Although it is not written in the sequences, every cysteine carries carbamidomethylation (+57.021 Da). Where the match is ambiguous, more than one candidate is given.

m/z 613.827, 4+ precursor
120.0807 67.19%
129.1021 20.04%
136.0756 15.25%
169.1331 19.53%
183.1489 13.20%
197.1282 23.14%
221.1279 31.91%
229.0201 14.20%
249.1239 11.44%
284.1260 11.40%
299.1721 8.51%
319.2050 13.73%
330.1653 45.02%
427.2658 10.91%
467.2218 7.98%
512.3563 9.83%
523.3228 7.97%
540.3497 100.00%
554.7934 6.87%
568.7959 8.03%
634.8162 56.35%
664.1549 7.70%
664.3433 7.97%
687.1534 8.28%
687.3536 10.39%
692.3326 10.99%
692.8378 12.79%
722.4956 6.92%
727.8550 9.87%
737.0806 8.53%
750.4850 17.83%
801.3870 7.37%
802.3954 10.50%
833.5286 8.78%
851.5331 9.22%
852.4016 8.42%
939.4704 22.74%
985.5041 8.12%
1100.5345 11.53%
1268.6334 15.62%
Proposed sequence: KQGLLPLTFADPADYNKIHPVD - 99%
Molecular formula: C113H174N28O33
Intensity explained: 79%
Source protein: Aconitate hydratase, mitochondrial (ACO2, Q99798)
Location: 701-722
Protein's organism: Homo sapiens
Residues whose order the peaks leave open: K1-L4, P12-A13, Y15-I18, P20-D22
Peak labels: 120.0807 (b(2)-H2O++), 136.0756 (immonium Y), 169.1331 (PV-CO internal), 197.1282 (PV internal), 221.1279 (TF-CO internal), 249.1239 (TF internal), 284.1260 (ADP internal), 299.1721 (QGL internal), 319.2050 (b(6)++), 330.1653 (y(3)), 427.2658 (b(4)), 467.2218 (y(4)), 512.3563 (a(5)), 523.3228 (b(5)-NH3), 540.3497 (b(5)), 634.8162 (y(11)++), 692.3326 (y(12)++), 692.8378 (y(12)++ isotope), 722.4956 (a(7)), 727.8550 (y(13)++), 750.4850 (b(7)), 801.3870 (y(14)++), 833.5286 (b(8)-H2O), 851.5331 (b(8)), 985.5041 (y(8)), 1100.5345 (y(9)), 1268.6334 (y(11))

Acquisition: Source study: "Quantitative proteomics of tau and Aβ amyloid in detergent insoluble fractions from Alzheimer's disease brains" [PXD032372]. Species: Homo sapiens. Experimental condition: material: frontal cortex; clinical group: Alzheimer's disease. The digest was prepared with Lys-N. Precursors were fragmented using HCD; instrument: Orbitrap Eclipse.